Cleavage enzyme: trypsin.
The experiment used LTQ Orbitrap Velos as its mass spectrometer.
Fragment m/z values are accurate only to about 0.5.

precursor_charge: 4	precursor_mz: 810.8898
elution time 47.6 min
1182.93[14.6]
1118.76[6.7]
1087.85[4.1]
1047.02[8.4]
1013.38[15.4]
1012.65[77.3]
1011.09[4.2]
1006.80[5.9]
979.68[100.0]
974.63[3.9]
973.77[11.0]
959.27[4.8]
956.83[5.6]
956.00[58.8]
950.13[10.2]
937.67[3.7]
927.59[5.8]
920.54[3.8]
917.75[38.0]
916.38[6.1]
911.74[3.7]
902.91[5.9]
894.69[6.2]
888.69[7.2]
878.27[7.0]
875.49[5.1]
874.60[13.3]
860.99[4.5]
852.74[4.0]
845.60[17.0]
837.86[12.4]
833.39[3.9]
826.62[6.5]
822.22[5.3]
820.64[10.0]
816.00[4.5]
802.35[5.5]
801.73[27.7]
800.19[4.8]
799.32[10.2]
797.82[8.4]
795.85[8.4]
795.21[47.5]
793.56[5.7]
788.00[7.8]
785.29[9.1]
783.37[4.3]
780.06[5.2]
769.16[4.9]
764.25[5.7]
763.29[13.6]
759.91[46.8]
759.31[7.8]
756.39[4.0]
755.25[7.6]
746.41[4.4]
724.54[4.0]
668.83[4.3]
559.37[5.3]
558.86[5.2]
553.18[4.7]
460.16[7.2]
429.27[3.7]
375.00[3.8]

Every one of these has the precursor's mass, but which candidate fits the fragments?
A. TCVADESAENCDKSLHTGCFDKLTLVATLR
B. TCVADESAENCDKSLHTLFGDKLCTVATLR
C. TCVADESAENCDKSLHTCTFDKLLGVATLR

Answer: B
Matched b and y ions per candidate: 22 for A, 28 for B and 23 for C.

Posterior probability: 0.99
What each peak is: y25^3 = 917.75; b22^2 = 1182.93; y7 = 763.29; y15^2 = 837.86; b8-H2O = 759.31; y4 = 460.16; b17^2 = 902.91; y7 13C = 764.25; y5 = 559.37